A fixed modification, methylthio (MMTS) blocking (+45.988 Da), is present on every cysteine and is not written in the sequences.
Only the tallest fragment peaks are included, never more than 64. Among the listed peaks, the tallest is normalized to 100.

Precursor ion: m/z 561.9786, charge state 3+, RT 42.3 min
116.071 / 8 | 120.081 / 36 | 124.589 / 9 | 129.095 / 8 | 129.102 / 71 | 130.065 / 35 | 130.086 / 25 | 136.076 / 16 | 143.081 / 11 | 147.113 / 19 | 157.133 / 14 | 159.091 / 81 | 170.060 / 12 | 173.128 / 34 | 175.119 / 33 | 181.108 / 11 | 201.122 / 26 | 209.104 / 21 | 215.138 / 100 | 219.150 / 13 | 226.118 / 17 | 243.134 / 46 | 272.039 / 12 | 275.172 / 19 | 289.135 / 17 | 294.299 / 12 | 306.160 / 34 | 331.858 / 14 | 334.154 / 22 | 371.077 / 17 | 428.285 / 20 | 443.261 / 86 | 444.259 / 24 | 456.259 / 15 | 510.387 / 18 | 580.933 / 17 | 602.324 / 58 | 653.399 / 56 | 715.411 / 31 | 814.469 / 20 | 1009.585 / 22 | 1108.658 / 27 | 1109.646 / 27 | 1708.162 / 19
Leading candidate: IEWFVNNKPLPAGAK
Est. probability: 0.99
Molecular formula: C80H122N20O20
Monoisotopic mass: 1682.9144 Da
Precursor mass error: -0.3 ppm
Intensity explained: 55%
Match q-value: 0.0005
Neutral mass: 1682.914 Da
Ions assigned:
116.071 / 8 = unassigned | 120.081 / 36 = immonium F | 124.589 / 9 = unassigned | 129.095 / 8 = unassigned | 129.102 / 71 = y1-H2O | 130.065 / 35 = unassigned | 130.086 / 25 = y1-NH3 | 136.076 / 16 = unassigned | 143.081 / 11 = unassigned | 147.113 / 19 = y1 | 157.133 / 14 = unassigned | 159.091 / 81 = immonium W | 170.060 / 12 = unassigned | 173.128 / 34 = unassigned | 175.119 / 33 = unassigned | 181.108 / 11 = unassigned | 201.122 / 26 = y2-NH3 | 209.104 / 21 = unassigned | 215.138 / 100 = a2 | 219.150 / 13 = unassigned | 226.118 / 17 = internal PAG | 243.134 / 46 = b2 | 272.039 / 12 = unassigned | 275.172 / 19 = y3 | 289.135 / 17 = unassigned | 294.299 / 12 = unassigned | 306.160 / 34 = internal WF-CO | 331.858 / 14 = unassigned | 334.154 / 22 = internal WF | 371.077 / 17 = unassigned | 428.285 / 20 = unassigned | 443.261 / 86 = y5 | 444.259 / 24 = unassigned | 456.259 / 15 = internal VNNK | 510.387 / 18 = unassigned | 580.933 / 17 = unassigned | 602.324 / 58 = unassigned | 653.399 / 56 = y7 | 715.411 / 31 = unassigned | 814.469 / 20 = unassigned | 1009.585 / 22 = y10 | 1108.658 / 27 = unassigned | 1109.646 / 27 = unassigned | 1708.162 / 19 = unassigned

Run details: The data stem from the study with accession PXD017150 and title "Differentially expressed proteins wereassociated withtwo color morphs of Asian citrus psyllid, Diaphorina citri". Derived from Diaphorina citri. Protein cleavage by trypsin. The mass spectrometer was Q Exactive.